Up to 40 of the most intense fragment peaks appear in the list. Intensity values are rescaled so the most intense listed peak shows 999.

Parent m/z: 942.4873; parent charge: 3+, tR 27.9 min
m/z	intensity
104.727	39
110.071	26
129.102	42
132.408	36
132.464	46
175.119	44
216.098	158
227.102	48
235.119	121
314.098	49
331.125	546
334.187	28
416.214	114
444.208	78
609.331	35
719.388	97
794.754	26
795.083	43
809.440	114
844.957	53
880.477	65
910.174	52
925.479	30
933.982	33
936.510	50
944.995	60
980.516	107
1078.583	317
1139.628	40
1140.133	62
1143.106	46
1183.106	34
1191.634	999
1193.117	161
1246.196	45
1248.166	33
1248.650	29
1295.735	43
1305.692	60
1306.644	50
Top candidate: SQDIPEPVAEAAPSYAPTTRVQQLTR 90%
Calculated monoisotopic mass: 2824.4355 Da; Mass error: +1.6 ppm; Backbone bonds with an ion: 11 of 25; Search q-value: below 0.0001; Protein match: Polymer-forming cytoskeletal protein (Amuc_1454, B2UL03); Species: Akkermansia muciniphila; Neutral mass: 2824.440 Da
Peak annotations: y22++ at 1191.63 | b3 at 331.13 | y20++ at 1078.58 | b2 at 216.10 | a4 at 416.21 | y14++ at 809.44 | y18++ at 980.52 | b4 at 444.21 | y16++ at 880.48 | y17++ at 945.00 | y24++ at 1305.69 | y15++ at 844.96 | b3-NH3 at 314.10 | int(PE) at 227.10 | y21++ at 1143.11 | y1 at 175.12 | y22-NH3++ at 1183.11 | y23++ at 1248.17

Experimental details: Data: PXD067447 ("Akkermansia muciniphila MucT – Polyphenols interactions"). The sample under study is from Akkermansia muciniphila ATCC BAA-835. Proteolysis was carried out with trypsin. Data were collected with HCD fragmentation on Orbitrap Exploris 480.